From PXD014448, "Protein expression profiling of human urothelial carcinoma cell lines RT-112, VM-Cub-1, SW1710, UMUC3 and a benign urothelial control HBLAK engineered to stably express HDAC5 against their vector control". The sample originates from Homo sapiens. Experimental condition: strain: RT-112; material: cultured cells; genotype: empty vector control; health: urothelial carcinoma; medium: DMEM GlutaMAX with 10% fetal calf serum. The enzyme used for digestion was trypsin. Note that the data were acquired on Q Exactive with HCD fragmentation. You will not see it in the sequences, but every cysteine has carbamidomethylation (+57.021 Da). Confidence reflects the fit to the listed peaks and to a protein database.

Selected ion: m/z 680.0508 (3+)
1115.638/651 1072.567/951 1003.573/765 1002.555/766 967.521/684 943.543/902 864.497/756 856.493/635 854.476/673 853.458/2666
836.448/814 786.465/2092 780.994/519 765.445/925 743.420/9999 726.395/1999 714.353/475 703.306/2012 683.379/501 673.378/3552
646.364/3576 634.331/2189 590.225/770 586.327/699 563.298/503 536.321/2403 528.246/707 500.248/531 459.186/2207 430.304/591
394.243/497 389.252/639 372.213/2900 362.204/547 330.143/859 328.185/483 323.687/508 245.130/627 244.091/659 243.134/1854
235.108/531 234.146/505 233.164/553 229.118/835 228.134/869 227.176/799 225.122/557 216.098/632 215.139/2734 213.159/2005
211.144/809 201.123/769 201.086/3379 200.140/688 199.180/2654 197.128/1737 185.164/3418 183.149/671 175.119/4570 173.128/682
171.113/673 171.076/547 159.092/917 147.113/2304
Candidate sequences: {"VLILNDNAIESLPPNIFR": "90%"}
Chemical formula: C93H152N24O27; Theoretical neutral mass: 2037.1259 Da; Share of listed intensity explained: 36%; Cleavages seen: 7 of 17; Measured neutral mass: 2037.131 Da
Peaks accounted for:
1115.638/651 [unassigned] 1072.567/951 [y9] 1003.573/765 [unassigned] 1002.555/766 [unassigned] 967.521/684 [unassigned] 943.543/902 [y8] 864.497/756 [unassigned] 856.493/635 [y7] 854.476/673 [unassigned] 853.458/2666 [unassigned]
836.448/814 [b8-NH3] 786.465/2092 [unassigned] 780.994/519 [unassigned] 765.445/925 [unassigned] 743.420/9999 [y6] 726.395/1999 [y6-NH3] 714.353/475 [unassigned] 703.306/2012 [unassigned] 683.379/501 [unassigned] 673.378/3552 [unassigned]
646.364/3576 [y5] 634.331/2189 [unassigned] 590.225/770 [unassigned] 586.327/699 [unassigned] 563.298/503 [unassigned] 536.321/2403 [unassigned] 528.246/707 [unassigned] 500.248/531 [unassigned] 459.186/2207 [unassigned] 430.304/591 [unassigned]
394.243/497 [unassigned] 389.252/639 [unassigned] 372.213/2900 [y6²⁺] 362.204/547 [unassigned] 330.143/859 [unassigned] 328.185/483 [unassigned] 323.687/508 [y5²⁺] 245.130/627 [unassigned] 244.091/659 [unassigned] 243.134/1854 [unassigned]
235.108/531 [unassigned] 234.146/505 [unassigned] 233.164/553 [unassigned] 229.118/835 [unassigned] 228.134/869 [unassigned] 227.176/799 [unassigned] 225.122/557 [unassigned] 216.098/632 [unassigned] 215.139/2734 [unassigned] 213.159/2005 [b2]
211.144/809 [unassigned] 201.123/769 [unassigned] 201.086/3379 [unassigned] 200.140/688 [unassigned] 199.180/2654 [unassigned] 197.128/1737 [unassigned] 185.164/3418 [a2] 183.149/671 [unassigned] 175.119/4570 [y1] 173.128/682 [unassigned]
171.113/673 [unassigned] 171.076/547 [unassigned] 159.092/917 [unassigned] 147.113/2304 [unassigned]